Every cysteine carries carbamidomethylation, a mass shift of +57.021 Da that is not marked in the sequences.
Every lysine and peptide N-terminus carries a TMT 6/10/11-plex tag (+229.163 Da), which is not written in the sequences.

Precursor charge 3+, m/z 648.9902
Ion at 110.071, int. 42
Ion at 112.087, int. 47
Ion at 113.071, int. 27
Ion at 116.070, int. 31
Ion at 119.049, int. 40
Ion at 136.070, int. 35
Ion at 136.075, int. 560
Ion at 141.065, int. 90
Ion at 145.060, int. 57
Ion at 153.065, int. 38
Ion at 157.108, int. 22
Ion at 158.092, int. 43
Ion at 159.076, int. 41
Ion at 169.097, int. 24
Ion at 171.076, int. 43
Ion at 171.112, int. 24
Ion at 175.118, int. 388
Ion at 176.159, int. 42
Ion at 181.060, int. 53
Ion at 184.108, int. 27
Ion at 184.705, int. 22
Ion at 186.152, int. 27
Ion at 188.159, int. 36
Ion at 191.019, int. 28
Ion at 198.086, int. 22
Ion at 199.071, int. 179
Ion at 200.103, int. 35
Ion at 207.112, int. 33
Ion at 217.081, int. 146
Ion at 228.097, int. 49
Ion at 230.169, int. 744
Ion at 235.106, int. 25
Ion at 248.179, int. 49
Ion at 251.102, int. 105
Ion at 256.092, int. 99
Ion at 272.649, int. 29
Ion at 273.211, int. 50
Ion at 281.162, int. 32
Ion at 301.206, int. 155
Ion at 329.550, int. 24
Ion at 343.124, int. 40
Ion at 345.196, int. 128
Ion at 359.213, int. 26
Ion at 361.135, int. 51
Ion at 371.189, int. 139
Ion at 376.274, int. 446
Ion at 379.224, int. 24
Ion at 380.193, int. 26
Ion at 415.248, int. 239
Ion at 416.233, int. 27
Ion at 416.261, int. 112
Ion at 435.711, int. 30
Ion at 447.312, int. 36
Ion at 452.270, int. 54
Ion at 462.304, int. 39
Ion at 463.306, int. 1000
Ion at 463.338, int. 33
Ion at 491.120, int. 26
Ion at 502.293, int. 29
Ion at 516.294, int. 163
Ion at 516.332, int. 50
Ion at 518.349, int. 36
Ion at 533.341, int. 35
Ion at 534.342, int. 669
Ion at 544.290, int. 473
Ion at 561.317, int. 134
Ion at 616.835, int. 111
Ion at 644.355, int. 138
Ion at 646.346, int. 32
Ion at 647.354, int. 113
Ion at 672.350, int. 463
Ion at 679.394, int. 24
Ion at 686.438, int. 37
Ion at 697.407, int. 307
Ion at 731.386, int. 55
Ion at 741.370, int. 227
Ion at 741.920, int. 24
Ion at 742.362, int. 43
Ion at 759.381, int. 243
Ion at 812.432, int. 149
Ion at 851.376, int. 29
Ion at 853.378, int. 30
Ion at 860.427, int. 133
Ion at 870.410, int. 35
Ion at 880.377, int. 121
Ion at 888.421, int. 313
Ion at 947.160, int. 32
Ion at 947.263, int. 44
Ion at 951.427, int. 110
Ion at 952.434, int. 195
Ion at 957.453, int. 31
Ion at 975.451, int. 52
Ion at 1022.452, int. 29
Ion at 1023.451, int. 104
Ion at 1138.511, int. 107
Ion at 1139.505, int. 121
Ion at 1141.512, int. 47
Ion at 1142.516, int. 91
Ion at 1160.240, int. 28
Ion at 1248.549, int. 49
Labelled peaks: y1+ at 376.274; y2+ at 463.306; y3+ at 534.342; y4+ at 697.407; y5+ at 812.432; b1+ at 301.206; b2+ at 415.248; b3+ at 544.290; b4+ at 672.350; b5+ at 759.381; b6+ at 888.421; b7+ at 975.451; b10+ at 1248.549; y3-H2O+ at 516.332; y4-H2O+ at 679.394; b5-H2O+ at 741.370; b6-H2O+ at 870.410; a1+ at 273.211; a3+ at 516.294; a4+ at 644.355; a5+ at 731.386; a6+ at 860.427; internal GT-H2O at 141.065; internal SG at 145.060; internal GT at 159.076; internal SE-H2O at 199.071; internal YA-CO at 207.112; internal SE at 217.081; internal YA at 235.106; internal SESG at 361.135; imm. Y at 136.075; tag ion at 230.169
Top hit: ANEQSESGTDYASK (prob. 99%)
Modifications: only the fixed ones; Calculated monoisotopic mass: 1943.9478 Da; Precursor mass error: +0.5 ppm; Matched intensity: 65%; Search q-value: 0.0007; Taxon: Chlamydomonas reinhardtii; Measured neutral mass: 1943.949 Da

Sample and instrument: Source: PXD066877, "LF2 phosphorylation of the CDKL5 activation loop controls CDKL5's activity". Origin (species): Chlamydomonas reinhardtii. Flagella proteins separated by SDS-PAGE, in-gel trypsin digestion, TMT 6-plex labelling, high-pH reversed-phase fractionation (8 fractions) or Fe-NTA phosphopeptide enrichment; nanoLC C18 on Q Exactive Plus or Orbitrap Fusion. The sample: method: TMT 6-plex, Q Exactive Plus. Protein digestion was performed with trypsin. The technique used to fragment the peptides was HCD.